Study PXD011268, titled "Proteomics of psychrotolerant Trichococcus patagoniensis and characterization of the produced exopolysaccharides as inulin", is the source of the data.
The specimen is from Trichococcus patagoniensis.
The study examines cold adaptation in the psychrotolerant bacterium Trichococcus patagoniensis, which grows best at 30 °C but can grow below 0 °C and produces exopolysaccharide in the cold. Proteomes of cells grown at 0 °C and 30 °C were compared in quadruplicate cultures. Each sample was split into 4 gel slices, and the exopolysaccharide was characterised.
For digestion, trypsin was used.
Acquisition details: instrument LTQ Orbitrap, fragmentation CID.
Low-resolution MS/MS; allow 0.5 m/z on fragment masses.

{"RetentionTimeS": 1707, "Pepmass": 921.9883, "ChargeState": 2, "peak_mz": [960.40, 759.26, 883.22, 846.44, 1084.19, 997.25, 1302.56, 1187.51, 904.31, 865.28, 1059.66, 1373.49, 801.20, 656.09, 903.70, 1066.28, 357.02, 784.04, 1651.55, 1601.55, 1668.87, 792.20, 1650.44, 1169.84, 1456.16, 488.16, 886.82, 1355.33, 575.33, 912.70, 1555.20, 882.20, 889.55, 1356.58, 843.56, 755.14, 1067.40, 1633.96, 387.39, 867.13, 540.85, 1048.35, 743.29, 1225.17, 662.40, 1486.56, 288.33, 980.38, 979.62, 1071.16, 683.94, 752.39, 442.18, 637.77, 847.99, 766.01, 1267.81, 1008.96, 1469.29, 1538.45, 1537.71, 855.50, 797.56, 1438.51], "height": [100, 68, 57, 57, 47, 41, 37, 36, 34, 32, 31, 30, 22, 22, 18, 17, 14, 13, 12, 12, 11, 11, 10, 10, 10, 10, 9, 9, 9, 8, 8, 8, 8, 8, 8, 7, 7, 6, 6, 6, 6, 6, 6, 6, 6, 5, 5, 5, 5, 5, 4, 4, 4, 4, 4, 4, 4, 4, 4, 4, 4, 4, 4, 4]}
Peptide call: LQDIADQVNSPSSTVLR [0.99]
Mass error: +7.5 ppm; Share of listed intensity explained: 75%; Protein: Glycerol operon regulatory protein (C8U37_12139, A0A2T5ICQ7); Position in protein: 31-47
Fragment assignments:
m/z 357.02: b_3
m/z 442.18: a_4
m/z 488.16: y_4
m/z 575.33: y_5
m/z 656.09: b_6
m/z 662.40: y_6
m/z 759.26: y_7
m/z 784.04: b_7
m/z 792.20: y_15-H2O 2+
m/z 801.20: y_15 2+
m/z 846.44: y_8
m/z 865.28: y_16 2+ or b_8-H2O
m/z 883.22: b_8
m/z 912.70: prec-H2O 2+
m/z 960.40: y_9
m/z 980.38: b_9-NH3
m/z 997.25: b_9
m/z 1059.66: y_10
m/z 1066.28: b_10-H2O
m/z 1084.19: b_10
m/z 1187.51: y_11
m/z 1302.56: y_12
m/z 1355.33: b_13
m/z 1373.49: y_13
m/z 1438.51: b_14-H2O
m/z 1486.56: y_14
m/z 1537.71: b_15-H2O
m/z 1538.45: b_15-NH3
m/z 1601.55: y_15
m/z 1651.55: b_16-NH3
m/z 1668.87: b_16